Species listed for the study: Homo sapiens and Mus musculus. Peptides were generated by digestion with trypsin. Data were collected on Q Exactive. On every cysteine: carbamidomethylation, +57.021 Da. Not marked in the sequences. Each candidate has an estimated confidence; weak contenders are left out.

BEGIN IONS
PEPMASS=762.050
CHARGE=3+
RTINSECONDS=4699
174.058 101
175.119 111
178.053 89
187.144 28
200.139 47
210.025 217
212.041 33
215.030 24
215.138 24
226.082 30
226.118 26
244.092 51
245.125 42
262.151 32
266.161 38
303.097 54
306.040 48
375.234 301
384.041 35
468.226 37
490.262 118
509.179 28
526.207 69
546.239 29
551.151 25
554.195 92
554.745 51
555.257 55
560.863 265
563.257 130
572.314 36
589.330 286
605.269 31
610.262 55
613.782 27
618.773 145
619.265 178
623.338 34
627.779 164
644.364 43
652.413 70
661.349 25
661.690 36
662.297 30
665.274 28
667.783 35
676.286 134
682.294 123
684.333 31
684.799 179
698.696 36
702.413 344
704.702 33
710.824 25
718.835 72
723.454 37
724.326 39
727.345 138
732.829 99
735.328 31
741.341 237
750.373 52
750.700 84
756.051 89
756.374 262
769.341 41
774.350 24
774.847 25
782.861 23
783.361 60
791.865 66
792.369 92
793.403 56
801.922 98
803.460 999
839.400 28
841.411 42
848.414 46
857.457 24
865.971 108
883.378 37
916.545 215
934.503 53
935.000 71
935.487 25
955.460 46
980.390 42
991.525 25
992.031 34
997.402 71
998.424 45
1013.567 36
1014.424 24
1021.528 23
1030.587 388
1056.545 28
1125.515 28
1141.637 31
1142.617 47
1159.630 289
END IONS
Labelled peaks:
- b1, 174.06
- y1, 175.12
- IT-CO internal, 187.14
- IT internal, 215.14
- EN-H2O internal, 226.08
- EN internal, 244.09
- y2-NH3, 245.13
- y2, 262.15
- HK internal, 266.16
- b2, 303.10
- y3, 375.23
- y4, 490.26
- a4, 526.21
- b4, 554.20
- b9-NH3++, 554.75
- b9++, 563.26
- y5, 589.33
- b10-H2O++, 618.77
- b10-NH3++, 619.27
- y16+++, 623.34
- b10++, 627.78
- y11++, 644.36
- y17+++, 661.35
- b5-NH3, 665.27
- b11-NH3++, 676.29
- b5, 682.29
- b11++, 684.80
- y6, 702.41
- b12-NH3++, 732.83
- b12++, 741.34
- p-H2O+++, 756.05
- p-NH3+++, 756.37
- b13-H2O++, 782.86
- b13-NH3++, 783.36
- b13++, 791.87
- b13++ 13C, 792.37
- y14-NH3++, 793.40
- y14++, 801.92
- y7, 803.46
- b14-H2O++, 839.40
- b14++, 848.41
- y15-NH3++, 857.46
- y15++, 865.97
- b7, 883.38
- y8, 916.55
- y16++, 934.50
- y16++ 13C, 935.00
- b16++, 955.46
- b8-NH3, 980.39
- y17++, 991.53
- y17++ 13C, 992.03
- b8, 997.40
- y9-NH3, 1013.57
- y9, 1030.59
- b9, 1125.52
- y10-NH3, 1142.62
- y10, 1159.63
Possible identities: {"[Acetyl]-MENHKSNNKENITIVDISR": "confident"}
Chemical formula: C94H158N30O34S
Calculated monoisotopic mass: 2283.1277 Da
Matched intensity: 75%
Protein's organism: Homo sapiens
Observed mass: 2283.128 Da
Order taken from the database: S6-N7